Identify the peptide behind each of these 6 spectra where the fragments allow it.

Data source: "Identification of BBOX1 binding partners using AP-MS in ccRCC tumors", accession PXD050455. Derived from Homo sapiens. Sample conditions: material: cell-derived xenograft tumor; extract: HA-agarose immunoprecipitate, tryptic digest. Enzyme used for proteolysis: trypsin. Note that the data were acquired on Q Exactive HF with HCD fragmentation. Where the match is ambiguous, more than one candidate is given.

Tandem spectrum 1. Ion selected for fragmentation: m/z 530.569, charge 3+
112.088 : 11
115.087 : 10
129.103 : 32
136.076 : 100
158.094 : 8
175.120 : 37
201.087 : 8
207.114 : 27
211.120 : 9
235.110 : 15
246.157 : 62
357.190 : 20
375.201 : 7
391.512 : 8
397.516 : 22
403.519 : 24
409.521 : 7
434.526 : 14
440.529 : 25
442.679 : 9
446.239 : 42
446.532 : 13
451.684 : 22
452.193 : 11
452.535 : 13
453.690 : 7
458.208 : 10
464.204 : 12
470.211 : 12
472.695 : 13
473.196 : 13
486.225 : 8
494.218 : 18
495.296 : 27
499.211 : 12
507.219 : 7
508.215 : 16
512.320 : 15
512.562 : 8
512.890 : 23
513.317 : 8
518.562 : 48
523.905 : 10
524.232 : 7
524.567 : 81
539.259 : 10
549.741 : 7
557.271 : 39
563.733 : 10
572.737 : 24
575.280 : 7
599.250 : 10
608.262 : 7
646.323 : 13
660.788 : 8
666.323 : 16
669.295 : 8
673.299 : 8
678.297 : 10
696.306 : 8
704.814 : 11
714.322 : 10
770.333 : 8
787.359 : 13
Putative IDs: {"YAEERDRAEAEAR with an aluminium ion in place of three protons (+23.958 Da); the site is not settled": 0.90}
Ion assignments: R-NH3 immonium at 112.088, Y immonium at 136.076, y1-NH3 at 158.094, y1 at 175.120, internal AE at 201.087, a2 at 207.114, b2 at 235.110, y2 at 246.157, y3-H2O at 357.190, y3 at 375.201, y10+++ at 409.521, y4 at 446.239, y11+++ at 452.535, b7++ at 472.695, b7++ M+1 at 473.196, b8-H2O++ at 499.211, b8++ at 508.215, precursor-H2O+++ at 524.567, y5-H2O at 557.271, b9-H2O++ at 563.733, b9++ at 572.737, y5 at 575.280, b10-H2O++ at 599.250, b10++ at 608.262, y6 at 646.323, y11-H2O++ at 669.295, y11++ at 678.297, y12-H2O++ at 704.814

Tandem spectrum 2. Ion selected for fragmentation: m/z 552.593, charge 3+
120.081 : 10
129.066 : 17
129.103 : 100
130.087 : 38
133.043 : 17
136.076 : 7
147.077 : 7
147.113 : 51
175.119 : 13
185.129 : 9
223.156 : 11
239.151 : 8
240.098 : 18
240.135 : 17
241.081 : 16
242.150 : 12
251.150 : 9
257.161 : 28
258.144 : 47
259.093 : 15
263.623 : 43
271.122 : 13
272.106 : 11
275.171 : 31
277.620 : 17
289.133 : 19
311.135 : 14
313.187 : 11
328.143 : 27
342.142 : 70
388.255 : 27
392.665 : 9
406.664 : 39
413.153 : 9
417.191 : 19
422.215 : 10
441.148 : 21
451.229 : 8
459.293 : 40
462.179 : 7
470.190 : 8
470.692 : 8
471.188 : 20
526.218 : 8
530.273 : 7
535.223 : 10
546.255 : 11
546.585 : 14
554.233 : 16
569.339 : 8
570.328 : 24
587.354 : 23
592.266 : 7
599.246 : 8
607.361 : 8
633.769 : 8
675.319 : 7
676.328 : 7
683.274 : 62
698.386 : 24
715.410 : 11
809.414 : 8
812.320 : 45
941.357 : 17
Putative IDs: {"C(cam)KQLEEEQQALQK + an aluminium ion in place of three protons (+23.958 Da) (site open)": 0.90}
Ion assignments: y1-H2O at 129.103, y1-NH3 at 130.087, a1 at 133.043, y1 at 147.113, internal AL at 185.129, internal EE-H2O at 241.081, internal QL at 242.150, y2-H2O at 257.161, y2-NH3 at 258.144, internal EE at 259.093, b2-H2O at 271.122, b2-NH3 at 272.106, y2 at 275.171, b2 at 289.133, internal QAL at 313.187, b5++ at 342.142, y3 at 388.255, b6++ at 406.664, b3 at 417.191, y4 at 459.293, b7-H2O++ at 462.179, b7++ at 471.188, b4 at 530.273, precursor-H2O+++ at 546.585, y5-NH3 at 570.328, y5 at 587.354, b9++ at 599.246, y11-H2O++ at 675.319, b5 at 683.274, y6-NH3 at 698.386, y6 at 715.410, b6 at 812.320, b7 at 941.357

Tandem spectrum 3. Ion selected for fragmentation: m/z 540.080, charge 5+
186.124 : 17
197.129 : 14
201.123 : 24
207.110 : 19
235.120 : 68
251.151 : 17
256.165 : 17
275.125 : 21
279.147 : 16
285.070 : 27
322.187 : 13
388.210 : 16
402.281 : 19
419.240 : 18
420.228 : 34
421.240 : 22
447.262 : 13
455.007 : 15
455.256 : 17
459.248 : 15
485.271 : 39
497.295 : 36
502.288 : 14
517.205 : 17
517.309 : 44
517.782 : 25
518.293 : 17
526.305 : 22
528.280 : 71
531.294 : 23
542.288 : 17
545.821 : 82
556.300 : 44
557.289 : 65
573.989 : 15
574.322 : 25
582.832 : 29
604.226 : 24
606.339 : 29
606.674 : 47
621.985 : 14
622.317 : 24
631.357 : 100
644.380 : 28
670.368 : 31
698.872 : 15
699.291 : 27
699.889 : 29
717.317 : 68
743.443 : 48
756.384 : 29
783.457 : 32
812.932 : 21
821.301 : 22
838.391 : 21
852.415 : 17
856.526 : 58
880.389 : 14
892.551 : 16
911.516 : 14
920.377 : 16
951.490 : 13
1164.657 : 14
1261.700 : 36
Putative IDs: {"LSFH(ox)TDYPALHHPPGVQLLHC(cam)IK": 0.70, "anything else": 0.30}
Ion assignments: b2 at 201.123, y4++ at 279.147, internal ALH at 322.187, internal LHH at 388.210, internal PALH at 419.240, y3 at 420.228, y11+++ at 421.240, internal ALHH at 459.248, internal FH(ox)TD at 517.205, internal PALHH at 556.300, y4 at 557.289, y15+++ at 573.989, y10-NH3++ at 574.322, y10++ at 582.832, y16+++ at 606.339, y16+++ M+1 at 606.674, y11++ at 631.357, y5 at 670.368, y12++ at 699.889, b6 at 717.317, y6 at 783.457, b7 at 880.389, y7 at 911.516, y10 at 1164.657, y11 at 1261.700

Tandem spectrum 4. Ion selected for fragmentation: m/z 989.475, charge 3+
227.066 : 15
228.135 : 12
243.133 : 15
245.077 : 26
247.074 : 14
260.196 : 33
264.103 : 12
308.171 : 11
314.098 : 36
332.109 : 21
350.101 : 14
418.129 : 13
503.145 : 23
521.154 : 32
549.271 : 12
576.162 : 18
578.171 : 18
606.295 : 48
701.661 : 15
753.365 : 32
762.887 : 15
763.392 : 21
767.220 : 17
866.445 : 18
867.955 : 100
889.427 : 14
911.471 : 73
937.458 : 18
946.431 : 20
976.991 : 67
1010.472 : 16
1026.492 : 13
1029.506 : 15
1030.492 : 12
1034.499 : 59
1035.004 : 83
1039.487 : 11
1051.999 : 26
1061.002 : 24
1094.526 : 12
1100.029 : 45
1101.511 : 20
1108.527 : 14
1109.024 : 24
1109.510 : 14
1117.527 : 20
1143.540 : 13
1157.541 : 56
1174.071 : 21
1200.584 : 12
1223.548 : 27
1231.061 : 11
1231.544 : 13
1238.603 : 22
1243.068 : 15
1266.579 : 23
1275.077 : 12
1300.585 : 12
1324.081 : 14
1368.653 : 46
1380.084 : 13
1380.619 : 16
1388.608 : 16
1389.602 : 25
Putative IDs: {"VAHAK(cam)EENLSMHQMLDQTLLELNNM": 0.10, "VAHAKEENLSMHQM(cam)LDQTLLELNNM": 0.05, "VAHAKEENLSMH(cam)QMLDQTLLELNNM": 0.05, "VAHAKEENLSM(cam)HQMLDQTLLELNNM": 0.05, "anything else": 0.75}
These differ only in where the modification sits.
Ion assignments, assuming the first: y2-NH3 at 247.074, y2 at 264.103, b3 at 308.171, b16++ at 946.431, b17++ at 1010.472, b18-H2O++ at 1051.999, b18++ at 1061.002, b19-H2O++ at 1108.527, b19-NH3++ at 1109.024, b19++ at 1117.527, b20++ at 1174.071, b21++ at 1238.603

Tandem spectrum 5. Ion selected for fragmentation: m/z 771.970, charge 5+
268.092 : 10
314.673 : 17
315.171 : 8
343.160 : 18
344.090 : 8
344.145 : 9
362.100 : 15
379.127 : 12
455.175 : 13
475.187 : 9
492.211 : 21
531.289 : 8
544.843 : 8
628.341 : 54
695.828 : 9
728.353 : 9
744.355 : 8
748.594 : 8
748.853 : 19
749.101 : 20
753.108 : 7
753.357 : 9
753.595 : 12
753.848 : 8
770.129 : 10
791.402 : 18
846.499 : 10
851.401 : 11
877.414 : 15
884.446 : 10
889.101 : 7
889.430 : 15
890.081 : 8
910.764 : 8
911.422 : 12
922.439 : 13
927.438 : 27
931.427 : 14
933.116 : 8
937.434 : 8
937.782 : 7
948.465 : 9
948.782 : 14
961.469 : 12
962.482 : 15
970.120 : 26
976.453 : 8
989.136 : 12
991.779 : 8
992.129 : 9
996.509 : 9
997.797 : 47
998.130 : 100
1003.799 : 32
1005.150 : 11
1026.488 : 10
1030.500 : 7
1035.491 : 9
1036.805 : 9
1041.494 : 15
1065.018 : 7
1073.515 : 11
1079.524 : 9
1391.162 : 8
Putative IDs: {"SIDDLEEKVAHAKEENLSMHQM(ox)LDQTLLELNN(deam)M": 0.35, "SIDDLEEKVAHAKEENLSMHQM(ox)LDQTLLELN(deam)NM": 0.15, "SIDDLEEKVAHAKEENLSM(ox)HQMLDQTLLELN(deam)NM": 0.10, "anything else": 0.40}
These differ only in where the modification sits.
Ion assignments, assuming the first: internal LNN(deam) at 343.160, internal IDD at 344.145, y3-NH3 at 362.100, y3 at 379.127, y4-NH3 at 475.187, y4 at 492.211, b22+++ at 851.401, b23+++ at 889.101, b23+++ M+1 at 889.430, b24+++ at 927.438, y8-NH3 at 931.427, y8 at 948.465, b17++ at 961.469, b25+++ at 970.120, b26+++ at 1003.799, b27+++ at 1041.494

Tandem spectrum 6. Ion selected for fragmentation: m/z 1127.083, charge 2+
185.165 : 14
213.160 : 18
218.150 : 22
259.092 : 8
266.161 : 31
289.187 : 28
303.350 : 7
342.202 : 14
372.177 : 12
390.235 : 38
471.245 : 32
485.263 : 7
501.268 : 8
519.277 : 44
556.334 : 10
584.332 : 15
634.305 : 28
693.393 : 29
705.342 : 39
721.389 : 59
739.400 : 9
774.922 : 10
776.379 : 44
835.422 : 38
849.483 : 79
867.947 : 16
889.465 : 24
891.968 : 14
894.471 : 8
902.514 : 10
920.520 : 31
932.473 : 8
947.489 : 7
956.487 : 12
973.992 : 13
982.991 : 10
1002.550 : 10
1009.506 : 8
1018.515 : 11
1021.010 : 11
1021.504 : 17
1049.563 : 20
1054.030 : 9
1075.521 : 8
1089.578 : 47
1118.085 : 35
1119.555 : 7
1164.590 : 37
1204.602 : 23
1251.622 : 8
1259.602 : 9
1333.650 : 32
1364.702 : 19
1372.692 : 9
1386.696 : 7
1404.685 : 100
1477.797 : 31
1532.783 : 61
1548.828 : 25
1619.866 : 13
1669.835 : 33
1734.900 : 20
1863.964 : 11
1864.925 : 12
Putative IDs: no confident match